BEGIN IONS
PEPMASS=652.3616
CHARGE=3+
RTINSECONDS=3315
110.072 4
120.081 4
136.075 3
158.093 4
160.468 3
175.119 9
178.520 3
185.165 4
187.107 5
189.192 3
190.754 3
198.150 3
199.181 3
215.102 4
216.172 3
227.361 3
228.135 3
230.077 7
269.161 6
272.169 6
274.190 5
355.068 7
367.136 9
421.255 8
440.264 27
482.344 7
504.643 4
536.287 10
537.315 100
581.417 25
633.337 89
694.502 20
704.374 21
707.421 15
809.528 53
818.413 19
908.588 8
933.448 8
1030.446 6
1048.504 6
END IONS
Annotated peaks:
m/z 175.119: y1 +R
m/z 274.190: y2 +V
m/z 421.255: y3 +F
m/z 536.287: y4 +D
m/z 633.337: y5 +P
m/z 704.374: y6 +A
m/z 818.413: y7 +N
m/z 933.448: y8 +D
m/z 482.344: b4
m/z 581.417: b5 +V
m/z 694.502: b6 +L
m/z 809.528: b7 +D
m/z 908.588: b8 +V
m/z 158.093: y1-NH3
m/z 1030.446: y9-NH3
m/z 120.081: b2-NH3(2+)
m/z 187.107: internal DV-CO
m/z 215.102: internal DV
m/z 230.077: internal ND
Top hit: VRILVLDVNDNAPDFVR, confident, 99%
Elemental formula: C87H143N25O26; Calculated mass: 1954.0636 Da; Precursor mass error: -0.3 ppm; Protein match: Protocadherin beta-7 (PCDHB7, Q9Y5E2); Position in protein: 228-244; Taxon: Homo sapiens; Order taken from the database: V1-L4

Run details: Derived from Homo sapiens. For these spectra the fragmentation method was HCD.